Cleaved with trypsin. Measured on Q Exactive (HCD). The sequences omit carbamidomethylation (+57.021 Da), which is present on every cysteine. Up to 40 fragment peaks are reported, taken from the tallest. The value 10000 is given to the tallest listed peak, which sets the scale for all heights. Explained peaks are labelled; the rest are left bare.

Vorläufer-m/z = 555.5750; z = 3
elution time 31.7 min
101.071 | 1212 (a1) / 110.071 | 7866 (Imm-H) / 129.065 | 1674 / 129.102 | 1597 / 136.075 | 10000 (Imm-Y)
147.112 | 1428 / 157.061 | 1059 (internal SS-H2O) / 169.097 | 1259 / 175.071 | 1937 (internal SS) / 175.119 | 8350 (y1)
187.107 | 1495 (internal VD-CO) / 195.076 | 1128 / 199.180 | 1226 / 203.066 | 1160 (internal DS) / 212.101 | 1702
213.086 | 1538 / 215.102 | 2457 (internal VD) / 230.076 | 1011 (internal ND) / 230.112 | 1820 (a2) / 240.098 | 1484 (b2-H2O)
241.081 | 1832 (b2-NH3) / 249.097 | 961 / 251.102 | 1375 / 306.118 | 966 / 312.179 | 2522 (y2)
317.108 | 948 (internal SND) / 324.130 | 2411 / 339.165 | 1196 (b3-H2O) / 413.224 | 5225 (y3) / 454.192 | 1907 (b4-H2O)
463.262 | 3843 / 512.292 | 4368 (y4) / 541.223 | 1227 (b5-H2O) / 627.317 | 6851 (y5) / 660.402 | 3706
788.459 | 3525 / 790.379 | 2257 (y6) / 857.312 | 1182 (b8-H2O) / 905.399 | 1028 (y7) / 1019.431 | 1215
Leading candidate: QEVDSSNDYDVTHR
Probability: 99%
Alternatives: -
Calculated monoisotopic mass: 1663.7074 Da; Precursor mass error: -2.5 ppm; Explained intensity: 70%; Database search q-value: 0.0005; Residues whose order the peaks leave open: Q1-N7